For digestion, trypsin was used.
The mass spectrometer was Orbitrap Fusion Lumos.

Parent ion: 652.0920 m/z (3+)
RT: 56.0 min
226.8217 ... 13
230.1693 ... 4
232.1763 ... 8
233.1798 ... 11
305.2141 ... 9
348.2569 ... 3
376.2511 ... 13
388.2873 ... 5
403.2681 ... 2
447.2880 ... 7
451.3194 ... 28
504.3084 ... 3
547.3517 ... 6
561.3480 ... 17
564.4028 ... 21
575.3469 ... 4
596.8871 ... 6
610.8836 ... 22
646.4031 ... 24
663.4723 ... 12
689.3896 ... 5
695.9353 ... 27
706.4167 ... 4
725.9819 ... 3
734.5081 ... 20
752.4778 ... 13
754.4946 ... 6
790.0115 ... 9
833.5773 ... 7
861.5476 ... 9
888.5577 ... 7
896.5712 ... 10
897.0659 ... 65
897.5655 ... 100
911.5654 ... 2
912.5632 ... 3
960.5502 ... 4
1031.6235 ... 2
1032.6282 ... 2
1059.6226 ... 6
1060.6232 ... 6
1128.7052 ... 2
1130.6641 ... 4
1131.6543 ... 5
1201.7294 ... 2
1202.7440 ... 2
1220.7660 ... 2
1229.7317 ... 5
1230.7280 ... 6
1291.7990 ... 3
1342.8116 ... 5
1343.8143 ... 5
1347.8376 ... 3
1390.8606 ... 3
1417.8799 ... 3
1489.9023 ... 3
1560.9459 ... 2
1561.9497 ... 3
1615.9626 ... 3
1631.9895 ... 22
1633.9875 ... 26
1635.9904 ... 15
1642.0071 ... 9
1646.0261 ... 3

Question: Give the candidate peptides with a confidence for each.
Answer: (tmtpro)-AAGANK(tmtpro)VAVIK(tmtpro) (prob. 99%)

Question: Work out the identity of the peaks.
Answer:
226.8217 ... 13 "n/a"
230.1693 ... 4 "n/a"
232.1763 ... 8 "n/a"
233.1798 ... 11 "n/a"
305.2141 ... 9 "tag ion"
348.2569 ... 3 "a1+"
376.2511 ... 13 "b1+"
388.2873 ... 5 "n/a"
403.2681 ... 2 "n/a"
447.2880 ... 7 "b2+"
451.3194 ... 28 "y1+"
504.3084 ... 3 "b3+"
547.3517 ... 6 "a4+"
561.3480 ... 17 "b6++"
564.4028 ... 21 "y2+"
575.3469 ... 4 "b4+"
596.8871 ... 6 "n/a"
610.8836 ... 22 "b7++"
646.4031 ... 24 "b8++"
663.4723 ... 12 "y3+"
689.3896 ... 5 "b5+"
695.9353 ... 27 "b9++"
706.4167 ... 4 "n/a"
725.9819 ... 3 "y8++"
734.5081 ... 20 "y4+"
752.4778 ... 13 "b10++"
754.4946 ... 6 "y9++"
790.0115 ... 9 "y10++"
833.5773 ... 7 "y5+"
861.5476 ... 9 "n/a"
888.5577 ... 7 "n/a"
896.5712 ... 10 "n/a"
897.0659 ... 65 "n/a"
897.5655 ... 100 "n/a"
911.5654 ... 2 "n/a"
912.5632 ... 3 "n/a"
960.5502 ... 4 "n/a"
1031.6235 ... 2 "n/a"
1032.6282 ... 2 "n/a"
1059.6226 ... 6 "n/a"
1060.6232 ... 6 "n/a"
1128.7052 ... 2 "n/a"
1130.6641 ... 4 "n/a"
1131.6543 ... 5 "n/a"
1201.7294 ... 2 "n/a"
1202.7440 ... 2 "b7-H2O+"
1220.7660 ... 2 "b7+"
1229.7317 ... 5 "n/a"
1230.7280 ... 6 "n/a"
1291.7990 ... 3 "b8+"
1342.8116 ... 5 "n/a"
1343.8143 ... 5 "n/a"
1347.8376 ... 3 "n/a"
1390.8606 ... 3 "b9+"
1417.8799 ... 3 "n/a"
1489.9023 ... 3 "n/a"
1560.9459 ... 2 "n/a"
1561.9497 ... 3 "n/a"
1615.9626 ... 3 "n/a"
1631.9895 ... 22 "n/a"
1633.9875 ... 26 "n/a"
1635.9904 ... 15 "n/a"
1642.0071 ... 9 "n/a"
1646.0261 ... 3 "n/a"

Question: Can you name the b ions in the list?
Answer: b1, b2, b3, b4, b5, b6, b7, b8, b9 and b10.

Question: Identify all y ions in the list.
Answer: y1, y2, y3, y4, y5, y8, y9 and y10.

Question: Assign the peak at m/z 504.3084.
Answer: m/z 504.3084 is assigned as b3+, that is, the first 3 residues (AAG), charge 1+.